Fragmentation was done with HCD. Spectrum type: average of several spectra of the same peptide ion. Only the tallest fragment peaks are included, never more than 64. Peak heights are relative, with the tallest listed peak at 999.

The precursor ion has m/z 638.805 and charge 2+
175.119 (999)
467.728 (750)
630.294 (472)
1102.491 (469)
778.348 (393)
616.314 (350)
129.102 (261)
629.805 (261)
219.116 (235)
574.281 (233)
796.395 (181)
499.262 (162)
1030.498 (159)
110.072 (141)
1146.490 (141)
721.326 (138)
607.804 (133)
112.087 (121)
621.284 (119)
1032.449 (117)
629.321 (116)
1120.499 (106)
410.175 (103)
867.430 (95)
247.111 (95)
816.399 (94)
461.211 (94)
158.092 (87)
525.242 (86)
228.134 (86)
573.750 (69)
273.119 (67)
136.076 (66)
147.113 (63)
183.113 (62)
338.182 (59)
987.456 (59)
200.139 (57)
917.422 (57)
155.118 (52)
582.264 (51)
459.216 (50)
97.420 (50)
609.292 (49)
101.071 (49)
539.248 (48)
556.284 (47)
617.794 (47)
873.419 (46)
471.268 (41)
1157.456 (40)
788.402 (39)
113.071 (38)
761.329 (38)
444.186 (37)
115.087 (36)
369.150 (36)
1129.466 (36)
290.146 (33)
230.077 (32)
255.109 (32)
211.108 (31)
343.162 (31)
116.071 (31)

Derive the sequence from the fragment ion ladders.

For precursor m/z 638.805 and charge 2+: neutral mass 1275.595 Da.

y ions read from the C-terminal end; the starting point is water plus a proton (19.018):
y1 175.119: +156.101 = R
y2 290.146: +115.027 = D
y4 461.211: +171.065 = a gap (could be G + N, in either order)
y6 721.326: +260.115 = a gap (could be L/I + M(+15.99), or P + Y, in either order)
y7 778.348: +57.022 = G
End of the y ladder to MH+: 498.25 = an unassigned stretch

b ladder from the N-terminus, baseline proton = 1.007:
b2 228.134: +227.127 = a gap (could be A + R, or L/I + N, or Q + V, in either order)
b3 343.162: +115.028 = D
b4 499.262: +156.100 = R
b5 556.284: +57.022 = G
b7 816.399: +260.115 = a gap (could be L/I + M(+15.99), or P + Y, in either order)
b8 873.419: +57.020 = G
b9 987.456: +114.037 = N
b10 1102.491: +115.035 = D
Between the last b ion and the whole peptide (MH+ - H2O): 156.10 = R

The steps fix [gap 227.127]DRG[gap 260.115]GNDR, where a mass stands for residues that they leave open.

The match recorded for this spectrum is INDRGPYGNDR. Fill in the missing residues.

IN accounts for the 227.127 gap (calc. 227.127).
PY accounts for the 260.115 gap (calc. 260.116).
The whole peptide comes to 1275.596 Da, against 1275.595 measured.

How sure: high
Annotation:
112.087: imm R-NH3
136.076: imm Y
158.092: y1-NH3
175.119: y1
200.139: a2
211.108: b2-NH3
228.134: b2
230.077: internal ND
273.119: y2-NH3
290.146: y2
343.162: b3
444.186: y4-NH3
459.216: y8-NH3++
461.211: y4
467.728: y8++
471.268: a4
499.262: b4
525.242: y9++
556.284: b5
573.750: y10-NH3++
582.264: y10++
629.805: p-H2O++
630.294: p-NH3++
721.326: y6
761.329: y7-NH3
778.348: y7
788.402: a7
816.399: b7
873.419: b8
917.422: y8-NH3
987.456: b9
1032.449: y9-NH3
1102.491: b10
1146.490: y10-NH3